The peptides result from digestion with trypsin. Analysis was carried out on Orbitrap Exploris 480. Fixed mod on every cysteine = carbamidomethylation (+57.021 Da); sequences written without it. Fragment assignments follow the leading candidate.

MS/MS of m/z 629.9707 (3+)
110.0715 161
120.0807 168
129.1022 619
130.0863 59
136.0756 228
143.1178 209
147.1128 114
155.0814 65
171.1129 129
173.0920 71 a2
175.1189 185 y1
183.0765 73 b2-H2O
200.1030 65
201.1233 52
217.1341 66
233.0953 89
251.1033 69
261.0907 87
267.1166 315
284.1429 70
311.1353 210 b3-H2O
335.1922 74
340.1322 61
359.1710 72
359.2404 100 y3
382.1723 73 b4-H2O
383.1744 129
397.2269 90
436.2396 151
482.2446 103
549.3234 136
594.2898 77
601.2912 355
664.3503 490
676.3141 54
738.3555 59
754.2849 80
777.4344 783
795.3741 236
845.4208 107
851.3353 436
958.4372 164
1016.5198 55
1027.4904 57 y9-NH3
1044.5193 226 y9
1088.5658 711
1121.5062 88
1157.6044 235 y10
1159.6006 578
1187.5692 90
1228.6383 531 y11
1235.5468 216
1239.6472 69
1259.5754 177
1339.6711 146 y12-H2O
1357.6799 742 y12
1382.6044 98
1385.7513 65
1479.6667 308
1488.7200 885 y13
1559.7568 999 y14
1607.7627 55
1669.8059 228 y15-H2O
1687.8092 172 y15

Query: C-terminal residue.
The residue is arginine (R).

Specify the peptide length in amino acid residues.
Residues: 17.

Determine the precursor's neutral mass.
1886.890 Da, calculated as (m/z − 1.00728) × 3.

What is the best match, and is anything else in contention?
EAQAMEALGNNREDLAR
Reliability: almost certain

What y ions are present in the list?
y1, y3, y9, y10, y11, y12, y13, y14 and y15.

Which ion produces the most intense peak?
That's y14 at m/z 1559.7568, in other words the last 14 residues (AMEALGNNREDLAR), charge 1+.